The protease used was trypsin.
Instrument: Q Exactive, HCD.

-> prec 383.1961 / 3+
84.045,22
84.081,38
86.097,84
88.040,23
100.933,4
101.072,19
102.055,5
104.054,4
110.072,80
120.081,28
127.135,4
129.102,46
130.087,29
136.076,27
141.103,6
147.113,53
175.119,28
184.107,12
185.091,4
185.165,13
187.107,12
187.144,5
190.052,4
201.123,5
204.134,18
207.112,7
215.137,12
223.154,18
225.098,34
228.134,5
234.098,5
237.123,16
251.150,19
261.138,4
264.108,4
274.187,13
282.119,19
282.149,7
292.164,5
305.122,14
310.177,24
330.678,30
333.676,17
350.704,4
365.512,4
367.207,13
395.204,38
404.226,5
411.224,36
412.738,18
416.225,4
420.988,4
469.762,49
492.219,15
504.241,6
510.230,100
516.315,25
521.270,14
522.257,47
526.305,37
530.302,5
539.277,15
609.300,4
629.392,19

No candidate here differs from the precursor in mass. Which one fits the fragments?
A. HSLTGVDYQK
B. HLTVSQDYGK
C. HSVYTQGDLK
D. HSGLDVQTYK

Candidate D. Compare the matched b and y ions: 2 for A, 4 for B, 2 for C and 9 for D.

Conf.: 0.99
Interpreted peaks: imm. Q-17 at 84.045 | imm. K-17 at 84.081 | imm. L/I at 86.097 | imm. D at 88.040 | imm. Q at 101.072 | imm. H at 110.072 | y1-18 at 129.102 | y1-17 at 130.087 | imm. Y at 136.076 | y1 at 147.113 | b2 at 225.098 | internal-VQ at 228.134 | y4-18(2+) at 261.138 | b3-18 at 264.108 | b3 at 282.119 | y2-18 at 292.164 | y2 at 310.177 | a4 at 367.207 | b4 at 395.204 | y3 at 411.224 | b5-18 at 492.219 | b5 at 510.230 | y4-18 at 521.270 | y4-17 at 522.257 | y4 at 539.277 | b6 at 609.300